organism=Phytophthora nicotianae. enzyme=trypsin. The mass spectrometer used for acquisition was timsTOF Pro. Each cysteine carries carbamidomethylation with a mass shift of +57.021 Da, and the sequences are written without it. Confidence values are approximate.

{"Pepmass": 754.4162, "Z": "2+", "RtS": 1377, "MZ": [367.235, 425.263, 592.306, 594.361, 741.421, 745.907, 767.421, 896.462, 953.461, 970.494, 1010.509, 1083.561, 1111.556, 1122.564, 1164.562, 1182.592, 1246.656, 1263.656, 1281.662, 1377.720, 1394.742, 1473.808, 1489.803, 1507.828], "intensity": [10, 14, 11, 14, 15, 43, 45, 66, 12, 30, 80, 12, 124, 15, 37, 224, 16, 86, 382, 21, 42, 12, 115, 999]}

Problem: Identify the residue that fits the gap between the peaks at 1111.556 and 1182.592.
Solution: The spacing comes out at 71.036. That corresponds to alanine (A), residue mass 71.037.

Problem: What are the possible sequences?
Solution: LIVATNENDILHR (confident)

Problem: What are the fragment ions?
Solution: y3 (425.263), y6 (767.421), y7 (896.462), y8 (1010.509), y9 (1111.556), y10 (1182.592), y11 (1281.662), y12 (1394.742), b7 (741.421), b9 (970.494), b10 (1083.561), y11-H2O (1263.656), y12-NH3 (1377.720), b6-H2O (594.361), b9-NH3 (953.461), prec-NH3 2+ (745.907), prec (1507.828)

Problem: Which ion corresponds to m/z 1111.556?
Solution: The ion at m/z 1111.556 is y9, corresponding to the last 9 residues (TNENDILHR), charge 1+.

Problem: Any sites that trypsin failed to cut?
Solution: No site was missed.

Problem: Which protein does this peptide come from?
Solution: Necrosis inducing protein NPP1 type (AM587_10006064, W2HPT2), residues 293 to 305.